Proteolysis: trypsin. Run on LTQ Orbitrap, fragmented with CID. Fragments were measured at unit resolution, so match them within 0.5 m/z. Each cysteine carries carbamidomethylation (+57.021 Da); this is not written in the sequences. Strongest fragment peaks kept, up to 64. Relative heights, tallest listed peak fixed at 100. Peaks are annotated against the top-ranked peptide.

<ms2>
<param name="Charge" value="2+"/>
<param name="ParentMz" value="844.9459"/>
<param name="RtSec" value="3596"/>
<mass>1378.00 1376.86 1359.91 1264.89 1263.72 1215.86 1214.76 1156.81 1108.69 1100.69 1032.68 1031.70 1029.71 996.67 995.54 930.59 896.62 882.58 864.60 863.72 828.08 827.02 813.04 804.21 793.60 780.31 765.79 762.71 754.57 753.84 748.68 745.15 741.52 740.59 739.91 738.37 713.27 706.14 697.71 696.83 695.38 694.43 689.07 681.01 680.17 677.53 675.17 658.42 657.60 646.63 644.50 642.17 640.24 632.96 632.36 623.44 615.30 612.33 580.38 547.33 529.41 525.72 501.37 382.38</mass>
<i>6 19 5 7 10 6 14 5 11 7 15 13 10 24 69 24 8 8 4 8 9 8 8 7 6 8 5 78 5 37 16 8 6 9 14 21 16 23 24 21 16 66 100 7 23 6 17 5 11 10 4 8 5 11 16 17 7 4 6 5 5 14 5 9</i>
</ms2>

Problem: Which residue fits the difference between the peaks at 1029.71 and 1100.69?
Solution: Gap: 70.98 | Match: alanine (A) | Residue mass: 71.04

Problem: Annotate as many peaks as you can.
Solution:
ion	m/z
y6	694.43
y7	793.60
y8	930.59
y9	1029.71
y10	1100.69
y12	1214.76
b9	896.62
b10	995.54
b13	1263.72
b14	1376.86
b14^2+	689.07
b15^2+	762.71
y5-NH3	580.38
y6-NH3	677.53
b14-NH3	1359.91
a7 or b13^2+	632.36
y6 isotope	695.38
b10 isotope	996.67
y12 isotope	1215.86
b13 isotope	1264.89
b14 isotope	1378.00

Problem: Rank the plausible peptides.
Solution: ITIM(+15.99)GGAVHVPGNLFF [0.99]

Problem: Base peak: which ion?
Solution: m/z 689.07 is assigned as b14^2+, that is, the first 14 residues (ITIMGGAVHVPGNL), charge 2+.

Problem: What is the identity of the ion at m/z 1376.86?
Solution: mz=1376.86; ion=b14; description=the first 14 residues (ITIMGGAVHVPGNL), charge 1+

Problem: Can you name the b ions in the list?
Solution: b9, b10, b13, b14 and b15.

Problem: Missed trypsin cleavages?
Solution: None were missed.